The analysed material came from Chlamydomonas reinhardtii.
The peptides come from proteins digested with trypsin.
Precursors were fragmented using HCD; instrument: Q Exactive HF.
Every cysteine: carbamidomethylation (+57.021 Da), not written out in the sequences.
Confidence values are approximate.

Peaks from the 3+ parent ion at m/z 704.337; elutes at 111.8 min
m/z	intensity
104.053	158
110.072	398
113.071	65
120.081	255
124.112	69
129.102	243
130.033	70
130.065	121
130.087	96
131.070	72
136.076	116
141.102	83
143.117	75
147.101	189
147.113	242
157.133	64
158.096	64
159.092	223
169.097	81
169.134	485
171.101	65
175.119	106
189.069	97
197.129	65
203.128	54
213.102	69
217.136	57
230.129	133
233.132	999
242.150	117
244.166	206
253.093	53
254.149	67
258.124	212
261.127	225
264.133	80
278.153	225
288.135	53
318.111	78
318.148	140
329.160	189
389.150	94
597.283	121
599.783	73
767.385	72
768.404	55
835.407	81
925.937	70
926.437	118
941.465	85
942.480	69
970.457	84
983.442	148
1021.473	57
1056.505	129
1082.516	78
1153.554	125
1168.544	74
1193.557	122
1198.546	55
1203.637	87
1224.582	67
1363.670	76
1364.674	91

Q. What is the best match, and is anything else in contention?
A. M[Oxidation]IGMEAVGIHDTTFNSIMK
Match probability: 99%
Could also be: none close

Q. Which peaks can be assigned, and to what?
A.
104.053,imm. M
110.072,imm. H
120.081,imm. F
129.102,y1-H2O
130.087,y1-NH3
147.113,y1
189.069,int. GM
197.129,b2-CH4SO
233.132,a2
253.093,int. HD
254.149,b3-CH4SO
261.127,b2
278.153,y2
318.111,int. GME
318.148,b3
389.150,int. GMEA
597.283,y10++
767.385,y14++
925.937,y17++
926.437,y17++ isotope
941.465,y8
1056.505,y9
1193.557,y10
1363.670,y12
1364.674,y12 isotope

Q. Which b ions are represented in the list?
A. b2 and b3.